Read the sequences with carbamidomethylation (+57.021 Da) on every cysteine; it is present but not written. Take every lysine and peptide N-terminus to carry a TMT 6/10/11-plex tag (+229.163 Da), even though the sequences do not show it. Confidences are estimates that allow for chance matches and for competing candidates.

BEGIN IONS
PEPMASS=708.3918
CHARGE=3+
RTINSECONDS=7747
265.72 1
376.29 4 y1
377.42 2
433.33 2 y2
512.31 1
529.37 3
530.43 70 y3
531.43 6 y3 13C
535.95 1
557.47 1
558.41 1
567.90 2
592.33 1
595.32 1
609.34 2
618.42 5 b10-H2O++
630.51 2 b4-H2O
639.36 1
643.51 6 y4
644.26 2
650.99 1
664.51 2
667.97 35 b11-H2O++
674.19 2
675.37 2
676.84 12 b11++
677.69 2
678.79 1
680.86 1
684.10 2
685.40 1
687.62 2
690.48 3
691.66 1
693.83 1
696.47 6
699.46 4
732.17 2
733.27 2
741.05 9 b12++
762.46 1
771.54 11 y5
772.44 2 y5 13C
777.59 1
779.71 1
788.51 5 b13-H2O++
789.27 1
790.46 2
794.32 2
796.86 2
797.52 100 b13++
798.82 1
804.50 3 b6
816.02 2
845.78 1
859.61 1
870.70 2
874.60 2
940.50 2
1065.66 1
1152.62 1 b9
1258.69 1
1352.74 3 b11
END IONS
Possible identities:
* MLSSGVCTSTVQLPGK, 99%
Theoretical neutral mass: 2122.1532 Da; Matched intensity: 78%; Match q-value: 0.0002; From protein: Retinol dehydrogenase 11 (RDH11, Q8TC12); Position in protein: 27-42; Order taken from the database: M1-V6, C7-S9, T10-V11

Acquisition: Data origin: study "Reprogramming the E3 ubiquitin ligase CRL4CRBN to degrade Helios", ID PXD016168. organism=Homo sapiens. Experimental condition: run type: fraction series; strain: Jurkat; material: cells; health: T-cell acute lymphoblastic leukemia cell line; time: 4 hours; tmt channels: vehicle (DMSO) x3, ALV1 1 µM, ALV2 1 µM; fraction: 15. The peptides come from proteins digested with trypsin. Fragment spectra were generated by CID and measured on Orbitrap Fusion Lumos. Fragments were measured at unit resolution, so match them within 0.5 m/z.